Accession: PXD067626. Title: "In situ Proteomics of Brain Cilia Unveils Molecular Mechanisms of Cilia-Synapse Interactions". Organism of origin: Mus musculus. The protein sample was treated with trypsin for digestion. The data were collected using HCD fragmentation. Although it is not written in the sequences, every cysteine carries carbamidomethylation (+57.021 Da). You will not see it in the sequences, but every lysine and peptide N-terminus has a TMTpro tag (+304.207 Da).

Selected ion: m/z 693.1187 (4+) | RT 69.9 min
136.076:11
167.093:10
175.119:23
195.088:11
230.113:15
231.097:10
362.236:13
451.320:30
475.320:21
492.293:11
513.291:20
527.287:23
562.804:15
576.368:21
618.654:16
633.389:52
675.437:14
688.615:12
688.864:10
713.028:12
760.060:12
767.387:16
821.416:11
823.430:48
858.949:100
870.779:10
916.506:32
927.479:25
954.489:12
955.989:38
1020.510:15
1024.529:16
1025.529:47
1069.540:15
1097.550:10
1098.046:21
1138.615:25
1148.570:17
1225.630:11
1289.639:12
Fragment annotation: 175.119 [y1 +R]; 492.293 [y4 +AVF]; 821.416 [y7 +EAE]; 1289.639 [y11]; 823.430 [y14^2+ +LSR]; 858.949 [y15^2+ +A]; 927.479 [y16^2+ +H]; 618.654 [y16^3+]; 955.989 [y17^2+ +G]; 1020.510 [y18^2+ +E]; 713.028 [y19^3+ +P]; 1097.550 [y20^2+ +G]; 362.236 [b1 +G]; 475.320 [b2 +I]; 576.368 [b3 +T]; 633.389 [b4 +G]; 916.506 [b7 +PEG]; 527.287 [b8^2+ +H]; 562.804 [b9^2+ +A]; 760.060 [b19^3+]; 688.615 [prec-H2O^4+]; 688.864 [prec-NH3^4+]; 167.093 [int GH-CO]; 195.088 [int GH]; 1098.046 [y20^2+ isotope]
Possible sequences:
1. GITGPEGHALSRPEELEAEAVFR (secure, 99%)
PTMs: only the fixed ones
Error: +1.4 ppm
Cleavages seen: 13 of 22
Protein: Dihydropyrimidinase-related protein 1 (Crmp1, P97427)
Residues: 216-238
Protein's organism: Mus musculus
Observed mass: 2768.446 Da